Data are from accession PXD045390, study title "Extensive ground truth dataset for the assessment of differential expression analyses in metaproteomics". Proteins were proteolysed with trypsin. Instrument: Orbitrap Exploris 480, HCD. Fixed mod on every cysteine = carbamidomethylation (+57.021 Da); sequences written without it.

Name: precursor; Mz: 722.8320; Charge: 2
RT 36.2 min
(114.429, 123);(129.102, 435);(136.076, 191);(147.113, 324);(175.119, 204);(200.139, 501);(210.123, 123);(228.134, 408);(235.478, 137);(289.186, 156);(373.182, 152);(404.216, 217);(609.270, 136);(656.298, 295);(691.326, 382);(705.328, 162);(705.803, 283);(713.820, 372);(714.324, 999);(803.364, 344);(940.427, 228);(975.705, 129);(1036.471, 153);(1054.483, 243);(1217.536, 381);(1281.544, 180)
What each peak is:
precursor-NH3^2	714.32
a2	200.14
y1-H2O	129.10
b2	228.13
y10	1217.54
precursor-H2O^2	713.82
y7	803.36
y1	147.11
y6	656.30
y9	1054.48
y8	940.43
y4	404.22
immonium Y	136.08
b11-NH3	1281.54
y3	289.19
y9-H2O	1036.47
b3-H2O	373.18
y10^2	609.27
b2-H2O	210.12
What it could be:
1. QVYNHFHDDAAK	high, 99%
Modifications: none; Chemical formula: C64H89N19O20; Bond coverage: 8 of 11; Measured neutral mass: 1443.649 Da